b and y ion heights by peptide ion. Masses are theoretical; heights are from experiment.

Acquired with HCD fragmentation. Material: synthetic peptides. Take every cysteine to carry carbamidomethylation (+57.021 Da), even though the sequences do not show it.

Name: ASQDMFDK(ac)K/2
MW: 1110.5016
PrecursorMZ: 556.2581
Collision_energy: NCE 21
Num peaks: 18
147.113 140 y(1)
159.076 200 b(2)
287.135 70 b(3)
317.218 250 y(2)
355.681 10 y(5)++
402.162 240 b(4)
432.245 310 y(3)
477.223 999 y(7)++
520.740 539 y(8)++
533.202 160 b(5)
579.314 549 y(4)
680.271 60 b(6)
710.354 370 y(5)
795.298 80 b(7)
825.381 879 y(6)
953.440 260 y(7)
965.403 70 b(8)
1040.472 20 y(8)

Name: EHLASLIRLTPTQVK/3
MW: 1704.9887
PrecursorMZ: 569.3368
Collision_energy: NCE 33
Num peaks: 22
147.113 350 y(1)
246.181 200 y(2)
267.109 719 b(2)
374.240 30 y(3)
380.193 250 b(3)
451.230 30 b(4)
471.790 10 y(8)++
475.287 20 y(4)
517.311 20 b(9)++
528.332 40 y(9)++
538.262 10 b(5)
567.835 70 b(10)++
572.340 160 y(5)
584.874 50 y(10)++
628.390 270 y(11)++
651.346 20 b(6)
663.909 939 y(12)++
673.388 40 y(6)
720.451 999 y(13)++
730.915 20 b(13)++
786.472 30 y(7)
1134.663 20 b(10)

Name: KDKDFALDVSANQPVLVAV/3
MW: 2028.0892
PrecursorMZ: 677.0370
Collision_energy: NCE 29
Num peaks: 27
118.086 460 y(1)
189.123 889 y(2)
244.129 20 b(2)
288.192 110 y(3)
372.224 10 b(3)
401.276 20 y(4)
409.724 20 b(7)++
467.237 70 b(8)++
487.251 20 b(4)
516.772 50 b(9)++
560.288 40 b(10)++
595.806 50 b(11)++
597.397 30 y(6)
634.320 40 b(5)
652.828 120 b(12)++
705.357 60 b(6)
716.857 999 b(13)++
765.383 130 b(14)++
814.918 609 b(15)++
818.441 80 b(7)
871.460 490 b(16)++
920.994 220 b(17)++
933.468 70 b(8)
956.512 80 b(18)++
1032.536 70 b(9)
1119.568 20 b(10)
1432.707 10 b(13)

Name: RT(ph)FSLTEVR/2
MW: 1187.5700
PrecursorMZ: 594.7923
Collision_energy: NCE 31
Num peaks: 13
175.119 310 y(1)
274.187 999 y(2)
338.122 240 b(2)
403.230 30 y(3)
504.278 50 y(4)
572.223 20 b(4)
617.362 70 y(5)
685.307 20 b(5)
704.394 110 y(6)
786.355 10 b(6)
851.462 380 y(7)
915.397 150 b(7)
1014.466 70 b(8)

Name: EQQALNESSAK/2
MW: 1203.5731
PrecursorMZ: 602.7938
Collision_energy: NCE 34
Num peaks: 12
147.113 73 y(1)
218.150 114 y(2)
258.108 270 b(2)
305.182 187 y(3)
386.167 42 b(3)
392.214 395 y(4)
457.204 52 b(4)
521.257 250 y(5)
635.299 947 y(6)
748.384 864 y(7)
819.421 999 y(8)
947.479 572 y(9)

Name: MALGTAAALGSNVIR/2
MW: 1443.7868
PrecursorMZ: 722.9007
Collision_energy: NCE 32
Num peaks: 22
175.119 170 y(1)
203.085 669 b(2)
288.203 80 y(2)
316.169 160 b(3)
373.190 70 b(4)
387.271 30 y(3)
474.238 40 b(5)
501.314 50 y(4)
545.275 50 b(6)
588.346 170 y(5)
616.312 60 b(7)
621.862 10 y(13)++
645.368 999 y(6)
687.349 50 b(8)
758.452 659 y(7)
829.489 819 y(8)
900.526 869 y(9)
971.563 619 y(10)
1072.611 260 y(11)
1129.632 559 y(12)
1242.716 120 y(13)
1313.754 20 y(14)

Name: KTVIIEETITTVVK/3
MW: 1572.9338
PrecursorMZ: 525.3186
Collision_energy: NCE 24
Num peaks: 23
147.113 118 y(1)
173.128 20 y(3)++
230.150 20 b(2)
246.181 39 y(2)
329.218 39 b(3)
330.718 39 y(6)++
342.718 39 b(6)++
345.250 39 y(3)
381.242 118 y(7)++
407.239 39 b(7)++
442.302 353 b(4)
446.297 176 y(4)
457.763 39 b(8)++
514.305 39 b(9)++
547.345 999 y(5)
555.386 411 b(5)
660.429 392 y(6)
684.429 294 b(6)
761.477 431 y(7)
813.472 274 b(7)
890.519 215 y(8)
914.519 274 b(8)
1019.562 78 y(9)